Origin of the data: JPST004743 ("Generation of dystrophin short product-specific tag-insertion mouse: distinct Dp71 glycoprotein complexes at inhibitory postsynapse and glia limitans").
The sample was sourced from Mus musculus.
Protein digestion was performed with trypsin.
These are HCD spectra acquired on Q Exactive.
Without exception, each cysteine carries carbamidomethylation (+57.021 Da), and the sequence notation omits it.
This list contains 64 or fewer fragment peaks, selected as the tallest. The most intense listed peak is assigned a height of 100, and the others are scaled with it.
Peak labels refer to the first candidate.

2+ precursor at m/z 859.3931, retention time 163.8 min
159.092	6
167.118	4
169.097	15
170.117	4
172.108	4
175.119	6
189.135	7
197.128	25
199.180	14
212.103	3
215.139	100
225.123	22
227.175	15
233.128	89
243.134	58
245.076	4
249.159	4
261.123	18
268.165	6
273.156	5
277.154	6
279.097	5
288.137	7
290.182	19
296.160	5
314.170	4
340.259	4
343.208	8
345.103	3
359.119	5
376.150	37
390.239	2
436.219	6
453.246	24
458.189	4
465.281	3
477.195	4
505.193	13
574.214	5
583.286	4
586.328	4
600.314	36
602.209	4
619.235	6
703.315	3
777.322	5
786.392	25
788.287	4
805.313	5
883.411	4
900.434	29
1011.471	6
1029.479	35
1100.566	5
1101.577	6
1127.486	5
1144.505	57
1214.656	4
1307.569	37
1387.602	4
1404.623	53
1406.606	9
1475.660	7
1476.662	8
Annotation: {"189.14": "y1+", "290.18": "y2+", "453.25": "y3+", "600.31": "y4+", "786.39": "y5+", "900.43": "y6+", "1029.48": "y7+", "1144.51": "y8+", "1307.57": "y9+", "1404.62": "y10+", "1475.66": "y11+", "243.13": "b2+", "314.17": "b3+", "172.11": "y1-NH3+", "273.16": "y2-NH3+", "436.22": "y3-NH3+", "583.29": "y4-NH3+", "883.41": "y6-NH3+", "1011.47": "y7-H2O+", "1127.49": "y8-NH3+", "1387.60": "y10-NH3+", "225.12": "b2-H2O+", "296.16": "b3-H2O+", "215.14": "a2+", "169.10": "internal AP", "233.13": "internal PY-CO", "245.08": "internal DE", "261.12": "internal PY", "279.10": "internal YD", "359.12": "internal DEN", "376.15": "internal PYD", "505.19": "internal PYDE", "619.24": "internal PYDEN", "805.31": "internal PYDENW", "159.09": "immonium W", "1476.66": "y11+ 13C"}
Peptide: ELAPYDENWFYTR[Methyl] (90%)
Molecular formula: C81H108N18O24
Calculated monoisotopic mass: 1716.7784 Da
Intensity explained: 82%
Backbone bonds with an ion: 11 of 12
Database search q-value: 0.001
Protein: Small ribosomal subunit protein eS19 (Rps19, Q9CZX8)
Species: Mus musculus
Precursor neutral mass: 1716.772 Da
Residues whose order the peaks leave open: E1-L2